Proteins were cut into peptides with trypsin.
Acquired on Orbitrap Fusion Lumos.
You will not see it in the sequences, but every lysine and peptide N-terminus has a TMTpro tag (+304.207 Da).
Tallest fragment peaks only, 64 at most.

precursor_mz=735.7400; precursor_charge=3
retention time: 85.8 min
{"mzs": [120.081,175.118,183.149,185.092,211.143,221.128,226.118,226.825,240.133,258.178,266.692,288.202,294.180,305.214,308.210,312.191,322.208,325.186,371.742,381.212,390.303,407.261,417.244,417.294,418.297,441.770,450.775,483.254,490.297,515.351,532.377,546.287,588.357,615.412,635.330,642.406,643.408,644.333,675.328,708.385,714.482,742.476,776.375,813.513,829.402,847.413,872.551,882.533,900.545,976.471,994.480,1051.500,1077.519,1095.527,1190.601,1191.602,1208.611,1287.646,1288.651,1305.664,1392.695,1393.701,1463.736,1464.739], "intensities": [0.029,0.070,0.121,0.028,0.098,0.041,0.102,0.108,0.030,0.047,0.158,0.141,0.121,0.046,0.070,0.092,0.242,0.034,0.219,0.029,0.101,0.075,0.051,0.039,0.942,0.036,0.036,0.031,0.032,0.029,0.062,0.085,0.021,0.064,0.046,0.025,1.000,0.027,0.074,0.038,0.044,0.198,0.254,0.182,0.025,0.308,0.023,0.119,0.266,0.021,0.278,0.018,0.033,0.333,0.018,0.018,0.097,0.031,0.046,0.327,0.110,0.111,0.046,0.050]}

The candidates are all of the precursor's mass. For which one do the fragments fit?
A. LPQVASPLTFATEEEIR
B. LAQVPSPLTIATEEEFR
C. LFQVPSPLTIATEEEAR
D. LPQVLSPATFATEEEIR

Answer: A
The matched b and y ions number 19 for A, 10 for B, 2 for C and 14 for D.

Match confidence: 99%
Marked peaks:
643.408 b3
418.297 b1
1095.527 y9
1305.664 y11
847.413 y7
994.480 y8
900.545 b6
776.375 y6
742.476 b4
813.513 b5
288.202 y2
183.149 int PL-CO
294.180 int PLT-H2O
882.533 b6-H2O
1393.701 y12 13C
1392.695 y12
226.118 int PQ
390.303 a1
211.143 int PL
1208.611 y10
312.191 int PLT
546.287 y4
675.328 y5
175.118 y1
615.412 a3
417.244 y3
1464.739 y13 13C
1288.651 y11-H2O 13C
1463.736 y13
305.214 intact tag
714.482 a4
325.186 int PQV
1077.519 y9-H2O
1287.646 y11-H2O
483.254 int PQVAS
120.081 immonium F
515.351 b2
185.092 int SP
644.333 y11-H2O^2
829.402 y7-H2O
872.551 a6
976.471 y8-H2O
1191.602 y10-H2O 13C
1190.601 y10-H2O